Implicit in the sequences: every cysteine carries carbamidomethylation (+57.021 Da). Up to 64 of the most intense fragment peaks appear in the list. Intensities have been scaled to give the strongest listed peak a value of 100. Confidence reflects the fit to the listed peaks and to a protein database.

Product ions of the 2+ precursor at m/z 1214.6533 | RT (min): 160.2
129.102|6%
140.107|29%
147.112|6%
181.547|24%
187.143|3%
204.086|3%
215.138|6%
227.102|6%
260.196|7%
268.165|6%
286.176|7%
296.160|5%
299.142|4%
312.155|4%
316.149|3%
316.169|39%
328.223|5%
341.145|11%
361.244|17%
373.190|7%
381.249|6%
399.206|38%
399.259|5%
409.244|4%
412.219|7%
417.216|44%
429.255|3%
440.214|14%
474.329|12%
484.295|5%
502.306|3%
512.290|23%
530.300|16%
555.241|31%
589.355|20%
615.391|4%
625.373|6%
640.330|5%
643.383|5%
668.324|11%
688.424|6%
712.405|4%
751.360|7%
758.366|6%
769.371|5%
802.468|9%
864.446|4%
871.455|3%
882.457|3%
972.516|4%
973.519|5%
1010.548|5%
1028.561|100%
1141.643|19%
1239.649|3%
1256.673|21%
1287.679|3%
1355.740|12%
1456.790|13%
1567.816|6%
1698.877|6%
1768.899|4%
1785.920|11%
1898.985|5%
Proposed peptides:
1. MK[+56.0262]TILSNQTVDIPENVDITLK, 90%
Modifications: propionylation on K2 | Elemental formula: C106H182N26O36S | Backbone bonds with an ion: 17 of 20 | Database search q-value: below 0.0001 | Protein: Large ribosomal subunit protein uL6 (RPL9, P32969) | Position in protein: 1-21 | Neutral mass: 2427.292 Da | Residues whose order the peaks leave open: M1-K2, N7-Q8, P13-E14
Peak labels:
129.10  y1-H2O
147.11  y1
187.14  internal TI-CO
215.14  internal TI
227.10  internal PE
260.20  y2
268.17  internal K[+56.0262]T-H2O
286.18  internal K[+56.0262]T
299.14  b2-NH3
316.15  internal TVD
316.17  b2
328.22  internal TIL
341.15  internal PEN
361.24  y3
381.25  internal K[+56.0262]TI-H2O
399.21  b3-H2O
399.26  internal K[+56.0262]TI
417.22  b3
440.21  internal PENV
474.33  y4
502.31  a4
512.29  b4-H2O
530.30  b4
555.24  internal PENVD
589.36  y5
615.39  a5
625.37  b5-H2O
643.38  b5
668.32  internal PENVDI
688.42  y6
712.41  b6-H2O
802.47  y7
972.52  b8
973.52  b8 isotope
1010.55  y9-H2O
1028.56  y9
1141.64  y10
1239.65  y11-NH3
1256.67  y11
1355.74  y12
1456.79  y13
1567.82  y14-NH3
1698.88  y15
1768.90  y16-NH3
1785.92  y16

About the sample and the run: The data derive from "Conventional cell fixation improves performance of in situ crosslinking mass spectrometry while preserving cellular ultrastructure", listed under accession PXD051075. The study's record names Escherichia coli and Homo sapiens. Recorded for this sample: strain: A549; material: cells; treatment: 4% formaldehyde fixation; dose: 1 mM labeling reagent; time: 30 min labeling; medium: Ham's F-12K with 10% FBS. Protease for the digest: trypsin. Data were collected with HCD fragmentation on Orbitrap Eclipse.